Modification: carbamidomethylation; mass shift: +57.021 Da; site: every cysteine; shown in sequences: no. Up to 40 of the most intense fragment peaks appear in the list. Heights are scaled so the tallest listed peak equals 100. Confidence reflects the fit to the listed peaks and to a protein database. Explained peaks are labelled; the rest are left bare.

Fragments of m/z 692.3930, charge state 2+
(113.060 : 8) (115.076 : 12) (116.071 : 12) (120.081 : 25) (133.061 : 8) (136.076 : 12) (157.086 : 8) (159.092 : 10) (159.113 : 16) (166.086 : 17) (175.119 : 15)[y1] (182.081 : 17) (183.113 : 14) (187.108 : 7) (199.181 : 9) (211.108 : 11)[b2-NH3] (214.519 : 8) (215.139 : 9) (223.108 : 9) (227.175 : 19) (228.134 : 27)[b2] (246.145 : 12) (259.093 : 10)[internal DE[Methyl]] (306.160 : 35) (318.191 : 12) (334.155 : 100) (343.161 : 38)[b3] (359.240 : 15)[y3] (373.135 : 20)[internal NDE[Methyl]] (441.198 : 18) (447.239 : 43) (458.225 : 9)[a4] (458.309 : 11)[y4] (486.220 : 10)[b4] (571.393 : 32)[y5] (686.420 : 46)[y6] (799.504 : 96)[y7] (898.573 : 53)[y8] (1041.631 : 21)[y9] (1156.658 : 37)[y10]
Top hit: LNDE[Methyl]VIDLVALR (prob. 90%)
From protein: Large ribosomal subunit protein uL15 (rplO, Q5ZYM4); Protein's organism: Legionella pneumophila; Precursor neutral mass: 1382.771 Da

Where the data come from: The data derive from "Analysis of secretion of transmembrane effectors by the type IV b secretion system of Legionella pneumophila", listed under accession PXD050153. The sample is from Legionella pneumophila. Proteolysis was carried out with trypsin. The instrument was Q Exactive, and the fragmentation method was HCD.